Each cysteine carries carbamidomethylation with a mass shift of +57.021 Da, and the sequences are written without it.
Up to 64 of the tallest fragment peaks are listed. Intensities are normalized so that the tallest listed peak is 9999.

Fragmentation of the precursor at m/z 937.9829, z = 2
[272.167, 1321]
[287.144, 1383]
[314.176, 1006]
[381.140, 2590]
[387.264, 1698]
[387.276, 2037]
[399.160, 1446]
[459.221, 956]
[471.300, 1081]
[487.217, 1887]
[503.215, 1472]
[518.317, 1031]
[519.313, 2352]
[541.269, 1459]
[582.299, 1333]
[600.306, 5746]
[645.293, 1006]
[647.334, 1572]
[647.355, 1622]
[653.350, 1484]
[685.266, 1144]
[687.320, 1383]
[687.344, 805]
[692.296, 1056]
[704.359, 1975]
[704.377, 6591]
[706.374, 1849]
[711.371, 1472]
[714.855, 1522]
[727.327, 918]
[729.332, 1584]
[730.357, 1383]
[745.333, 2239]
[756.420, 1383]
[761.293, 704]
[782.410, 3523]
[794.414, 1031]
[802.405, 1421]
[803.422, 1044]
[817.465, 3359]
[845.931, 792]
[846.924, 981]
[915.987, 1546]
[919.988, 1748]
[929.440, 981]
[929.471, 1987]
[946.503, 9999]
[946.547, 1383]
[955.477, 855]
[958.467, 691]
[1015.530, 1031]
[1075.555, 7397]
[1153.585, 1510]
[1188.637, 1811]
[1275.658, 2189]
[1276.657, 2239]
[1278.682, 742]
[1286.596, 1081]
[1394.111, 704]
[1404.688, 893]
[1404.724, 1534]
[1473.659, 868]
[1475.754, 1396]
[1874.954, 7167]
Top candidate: AISQAESLEELGEMLVR
Probability: 99%
PTMs: none | Elemental formula: C79H135N21O29S | Error: +3.0 ppm | Intensity explained: 55% | Backbone bonds with an ion: 13 of 16 | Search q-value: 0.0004 | Source protein: Uncharacterized protein (CHLRE_04g217904v5, A0A2K3DTE5) | Order not fixed by the main ion series: A1-I2, L15-R17
Fragment annotation: 387.276 -> y3, 518.317 -> y4, 647.355 -> y5, 704.377 -> y6, 817.465 -> y7, 946.503 -> y8, 1075.555 -> y9, 1188.637 -> y10, 1275.658 -> y11, 1404.688 -> y12, 1475.754 -> y13, 802.405 -> y14^2+, 845.931 -> y15^2+, 272.167 -> b3, 600.306 -> b6, 687.320 -> b7, 929.471 -> b9, 687.344 -> y6-NH3, 582.299 -> b6-H2O, 782.410 -> b8-H2O, 1153.585 -> b11-H2O, 1874.954 -> precursor, 1276.657 -> y11 13C

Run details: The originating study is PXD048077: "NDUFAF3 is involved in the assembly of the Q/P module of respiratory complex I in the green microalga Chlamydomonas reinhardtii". Sample from Chlamydomonas reinhardtii. The study asks how mitochondrial complex I, including the ferredoxin bridge and carbonic anhydrase domain, is assembled in Chlamydomonas reinhardtii, focusing on the assembly factor NDUFAF3. Mitochondria from a strain with C-terminally 3xFLAG-tagged NDUFAF3 were used for anti-FLAG immunoprecipitations, compared with wild-type mitochondria. Protein G immunoprecipitations with or without TYKY antibodies were also run, and interacting proteins were identified by mass spectrometry. Experimental condition: material: purified mitochondria; extract: immunoprecipitation eluate. Digested with trypsin. Spectra from Q Exactive.